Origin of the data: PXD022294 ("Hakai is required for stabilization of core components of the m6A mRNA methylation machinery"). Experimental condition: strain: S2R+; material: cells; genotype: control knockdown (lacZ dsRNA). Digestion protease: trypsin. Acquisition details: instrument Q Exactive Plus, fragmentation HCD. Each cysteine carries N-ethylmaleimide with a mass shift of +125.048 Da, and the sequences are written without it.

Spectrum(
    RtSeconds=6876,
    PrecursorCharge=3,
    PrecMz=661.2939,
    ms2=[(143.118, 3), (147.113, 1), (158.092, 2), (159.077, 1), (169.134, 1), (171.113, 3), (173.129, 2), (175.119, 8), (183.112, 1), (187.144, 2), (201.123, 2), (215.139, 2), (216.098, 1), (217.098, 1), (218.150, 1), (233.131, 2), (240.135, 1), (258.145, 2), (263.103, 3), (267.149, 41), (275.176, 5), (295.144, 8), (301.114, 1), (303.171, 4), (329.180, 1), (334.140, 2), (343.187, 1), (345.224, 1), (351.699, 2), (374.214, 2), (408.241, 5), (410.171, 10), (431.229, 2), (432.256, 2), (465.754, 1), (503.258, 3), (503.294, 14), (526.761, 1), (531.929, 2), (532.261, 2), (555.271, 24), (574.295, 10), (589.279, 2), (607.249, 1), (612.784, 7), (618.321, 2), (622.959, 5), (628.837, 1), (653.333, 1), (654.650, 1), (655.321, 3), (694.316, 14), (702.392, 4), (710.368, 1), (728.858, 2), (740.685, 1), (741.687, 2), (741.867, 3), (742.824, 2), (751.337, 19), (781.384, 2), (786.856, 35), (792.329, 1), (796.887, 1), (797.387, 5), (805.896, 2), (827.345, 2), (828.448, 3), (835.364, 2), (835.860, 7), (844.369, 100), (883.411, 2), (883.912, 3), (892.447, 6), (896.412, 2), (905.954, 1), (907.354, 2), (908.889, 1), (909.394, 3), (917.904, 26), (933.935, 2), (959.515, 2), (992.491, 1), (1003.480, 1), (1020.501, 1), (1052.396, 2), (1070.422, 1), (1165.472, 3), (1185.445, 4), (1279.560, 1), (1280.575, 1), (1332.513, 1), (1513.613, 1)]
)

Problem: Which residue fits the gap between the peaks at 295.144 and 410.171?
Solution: Difference 115.027, in line with aspartate (D) (residue mass 115.027).

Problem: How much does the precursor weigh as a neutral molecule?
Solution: The m/z less the proton mass (1.00728), all multiplied by 3, is 1980.860 Da.

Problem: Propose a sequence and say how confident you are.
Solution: FFDANYDGRDYDASAVR (0.99)

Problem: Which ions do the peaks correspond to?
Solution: 143.118 (internal AV-CO), 158.092 (y1-NH3), 159.077 (internal AS), 171.113 (internal AV), 175.119 (y1), 240.135 (internal SAV-H2O), 258.145 (internal SAV), 263.103 (internal FD), 267.149 (a2), 295.144 (b2), 301.114 (internal DAN), 329.180 (internal ASAV), 334.140 (internal FDA), 345.224 (y3), 410.171 (b3), 432.256 (y4), 503.294 (y5), 526.761 (y9^2), 555.271 (y10^2), 612.784 (y11^2), 618.321 (y6), 694.316 (y12^2), 742.824 (y13-NH3^2), 751.337 (y13^2), 781.384 (y7), 786.856 (y14^2), 835.364 (y15-H2O^2), 835.860 (y15-NH3^2), 844.369 (y15^2), 896.412 (y8), 909.394 (y16-NH3^2), 917.904 (y16^2)
Apparently also in the isolation window: ITGDHSFYEDLKAEAQR (3+, m/z 660.65): 215.139 (b2), 374.214 (y3), 503.258 (y4), 574.295 (y5), 702.392 (y6)